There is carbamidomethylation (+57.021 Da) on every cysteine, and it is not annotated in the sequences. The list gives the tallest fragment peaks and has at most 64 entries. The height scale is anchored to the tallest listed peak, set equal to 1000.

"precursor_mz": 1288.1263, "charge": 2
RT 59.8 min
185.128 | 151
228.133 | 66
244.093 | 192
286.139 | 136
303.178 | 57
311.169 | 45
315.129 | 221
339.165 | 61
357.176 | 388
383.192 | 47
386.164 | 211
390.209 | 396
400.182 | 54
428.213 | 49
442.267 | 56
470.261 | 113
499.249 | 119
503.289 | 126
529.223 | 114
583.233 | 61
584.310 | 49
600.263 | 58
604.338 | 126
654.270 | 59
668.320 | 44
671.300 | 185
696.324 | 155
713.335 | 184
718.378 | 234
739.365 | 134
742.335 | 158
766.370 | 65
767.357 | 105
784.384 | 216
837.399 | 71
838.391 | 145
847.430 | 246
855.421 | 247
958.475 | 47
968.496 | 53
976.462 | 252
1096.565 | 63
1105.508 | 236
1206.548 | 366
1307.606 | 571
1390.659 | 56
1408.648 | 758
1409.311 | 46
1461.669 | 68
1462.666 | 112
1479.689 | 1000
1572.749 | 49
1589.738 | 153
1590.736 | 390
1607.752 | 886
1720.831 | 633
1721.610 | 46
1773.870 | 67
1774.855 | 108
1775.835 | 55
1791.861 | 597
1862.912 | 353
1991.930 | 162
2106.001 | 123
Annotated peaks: 303.178 is y2 +QR, 390.209 is y3 +S, 503.289 is y4 +L, 604.338 is y5 +T, 718.378 is y6 +N, 847.430 is y7 +E, 976.462 is y8 +E, 1105.508 is y9 +E, 1206.548 is y10 +T, 1307.606 is y11 +T, 1408.648 is y12 +T, 1479.689 is y13 +A, 1607.752 is y14 +Q, 1720.831 is y15 +L, 1791.861 is y16 +A, 1862.912 is y17 +A, 1991.930 is y18 +E, 2106.001 is y19 +N, 185.128 is b2 +AI, 357.176 is b4 +GD, 470.261 is b5 +I, 584.310 is b6 +N, 713.335 is b7 +E, 784.384 is b8 +A, 855.421 is b9 +A, 968.496 is b10 +L, 1096.565 is b11 +Q, 958.475 is y8-H2O, 1390.659 is y12-H2O, 1461.669 is y13-H2O, 1462.666 is y13-NH3, 1589.738 is y14-H2O, 1590.736 is y14-NH3, 1773.870 is y16-H2O, 1774.855 is y16-NH3, 339.165 is b4-H2O, 696.324 is b7-NH3, 766.370 is b8-H2O, 767.357 is b8-NH3, 837.399 is b9-H2O, 838.391 is b9-NH3, 442.267 is a5, 228.133 is IN internal, 244.093 is NE internal, 286.139 is IGD internal, 315.129 is NEA internal, 386.164 is NEAA internal, 400.182 is GDIN internal, 428.213 is INEA internal
Putative peptide: AIGDINEAALQATTTEEENTLSQR (99%)
PTMs: none
Chemical formula: C105H175N31O44
Calculated mass: 2574.2409 Da
Share of listed intensity explained: 90%
Cleavages seen: 20 of 23
From protein: Syntaxin N-terminal domain-containing protein (PTTT1_LOCUS37625, A0A8J9X9S0)
Location: 62-85
Taxon: Phaeodactylum tricornutum
Stretches of unproven order: A1-I2, G3-D4, Q23-R24

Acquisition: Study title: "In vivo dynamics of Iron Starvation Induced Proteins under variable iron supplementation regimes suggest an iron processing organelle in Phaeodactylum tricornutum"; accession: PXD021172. Material from Phaeodactylum tricornutum was analysed. The sample: material: cells. The sample was digested using trypsin. Instrument of acquisition: Q Exactive Plus.